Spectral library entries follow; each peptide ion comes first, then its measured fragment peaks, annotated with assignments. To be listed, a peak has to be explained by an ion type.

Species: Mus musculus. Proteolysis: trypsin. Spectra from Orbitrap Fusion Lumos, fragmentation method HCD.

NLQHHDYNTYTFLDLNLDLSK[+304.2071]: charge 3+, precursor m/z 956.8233
m/z 101.071 (5) (imm(Q))
m/z 110.071 (10) (imm(H))
m/z 120.081 (25) (imm(F))
m/z 136.076 (25) (imm(Y))
m/z 183.113 (8) (int LS-H2O)
m/z 200.140 (30) (a2)
m/z 201.123 (11) (int LS)
m/z 221.129 (18) (int TF-CO)
m/z 228.135 (28) (b2)
m/z 229.118 (12) (int LD)
m/z 233.165 (7) (int FL-CO)
m/z 247.107 (6) (int TY-H2O)
m/z 249.124 (19) (int TF)
m/z 253.094 (6) (int HD)
m/z 261.161 (6) (int FL)
m/z 265.119 (5) (int TY)
m/z 275.125 (5) (int HH)
m/z 305.215 (16) (cleaved tag)
m/z 343.162 (12) (int DLN)
m/z 356.193 (9) (b3)
m/z 376.187 (15) (int FLD)
m/z 390.153 (7) (int HHD)
m/z 451.320 (77) (y1)
m/z 454.705 (6) (b7++)
m/z 456.246 (8) (int LDLN)
m/z 465.258 (5) (a4)
m/z 477.235 (11) (int TFLD)
m/z 493.254 (15) (b4)
m/z 511.726 (29) (b8++)
m/z 520.344 (5) (y2-H2O)
m/z 538.353 (100) (y2)
m/z 553.245 (53) (b9-H2O++)
m/z 562.250 (35) (b9++)
m/z 602.318 (7) (a5)
m/z 630.310 (11) (b5)
m/z 634.777 (15) (b10-H2O++)
m/z 643.783 (13) (b10++)
m/z 651.438 (62) (y3)
m/z 685.300 (90) (b11-H2O++)
m/z 694.304 (13) (b11++)
m/z 694.807 (17) (b11++ isotope)
m/z 728.313 (6) (b6-NH3)
m/z 745.338 (31) (b6)
m/z 758.835 (15) (b12-H2O++)
m/z 759.336 (17) (b12-H2O++ isotope)
m/z 766.464 (73) (y4)
m/z 767.839 (8) (b12++)
m/z 872.890 (5) (b14-H2O++)
m/z 879.548 (31) (y5)
m/z 881.894 (6) (b14++)
m/z 882.396 (12) (b14++ isotope)
m/z 908.406 (21) (b7)
m/z 976.563 (6) (y6-NH3)
m/z 993.587 (26) (y6)
m/z 1022.442 (25) (b8)
m/z 1105.488 (16) (b9-H2O)
m/z 1106.476 (8) (b9-NH3)
m/z 1106.678 (6) (y7)
m/z 1123.493 (13) (b9)
m/z 1221.709 (6) (y8)
m/z 1258.561 (8) (a10)
m/z 1268.542 (7) (b10-H2O)
m/z 1286.563 (14) (b10)
m/z 1369.597 (10) (b11-H2O)
m/z 1534.678 (5) (b12)
Posterior probability: 99%

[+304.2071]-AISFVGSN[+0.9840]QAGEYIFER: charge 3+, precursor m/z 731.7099
m/z 101.071 (5) (imm(Q))
m/z 102.055 (5) (imm(E))
m/z 120.081 (52) (imm(F))
m/z 136.076 (15) (imm(Y))
m/z 175.119 (23) (y1)
m/z 244.093 (18) (int N[+0.9840]Q)
m/z 304.163 (8) (y2)
m/z 305.215 (15) (cleaved tag)
m/z 348.257 (7) (a1)
m/z 350.135 (6) (int GEY)
m/z 376.252 (28) (b1)
m/z 388.146 (7) (int GSN[+0.9840]Q)
m/z 421.173 (5) (int AGEY)
m/z 434.205 (7) (y3-NH3)
m/z 451.230 (21) (y3)
m/z 489.336 (37) (b2)
m/z 558.359 (37) (b3-H2O)
m/z 564.316 (15) (y4)
m/z 576.368 (75) (b3)
m/z 695.441 (18) (a4)
m/z 705.428 (32) (b4-H2O)
m/z 723.437 (100) (b4)
m/z 727.378 (26) (y5)
m/z 794.511 (9) (a5)
m/z 822.504 (39) (b5)
m/z 856.420 (11) (y6)
m/z 879.526 (19) (b6)
m/z 913.443 (89) (y7)
m/z 984.481 (91) (y8)
m/z 1095.510 (7) (y9-NH3)
m/z 1112.536 (24) (y9)
m/z 1227.569 (16) (y10)
m/z 1314.600 (7) (y11)
m/z 1353.614 (6) (y12-H2O)
m/z 1371.620 (22) (y12)
Posterior probability: 98%